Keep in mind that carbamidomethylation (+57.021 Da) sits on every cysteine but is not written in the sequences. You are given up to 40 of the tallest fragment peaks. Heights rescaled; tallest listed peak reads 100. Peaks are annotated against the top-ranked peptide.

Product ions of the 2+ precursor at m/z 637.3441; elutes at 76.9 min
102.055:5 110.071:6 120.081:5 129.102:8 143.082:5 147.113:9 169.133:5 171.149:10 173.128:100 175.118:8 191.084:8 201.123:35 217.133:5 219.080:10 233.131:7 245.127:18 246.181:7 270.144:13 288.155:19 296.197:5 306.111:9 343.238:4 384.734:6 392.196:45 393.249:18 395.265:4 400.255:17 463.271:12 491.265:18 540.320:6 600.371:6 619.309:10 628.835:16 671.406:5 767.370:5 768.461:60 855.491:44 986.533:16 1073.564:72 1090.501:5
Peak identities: {"y1 +K": 147.113, "y2 +V": 246.181, "y4 +GP": 400.255, "y6 +SI": 600.371, "y7 +A": 671.406, "y8 +P": 768.461, "y8 2+": 384.734, "y9 +S": 855.491, "y10 +M": 986.533, "y11 +S": 1073.564, "b2 +SI": 201.123, "b3 +S": 288.155, "y1-H2O": 129.102, "b3-H2O": 270.144, "a2": 173.128, "precursor-NH3 2+": 628.835, "int(SM-CO)": 191.084, "int(SM)": 219.080, "int(SMS)": 306.111}
Best hit: SISMSPASIGPVK (confident, 99%)
PTMs: none; Backbone bonds with an ion: 9 of 12; Neutral mass: 1272.674 Da; Order not fixed by the main ion series: S1-I2, S8-I9, G10-P11

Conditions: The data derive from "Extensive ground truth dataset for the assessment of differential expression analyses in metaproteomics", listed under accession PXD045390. The protease here was trypsin. Instrument: Orbitrap Exploris 480, HCD.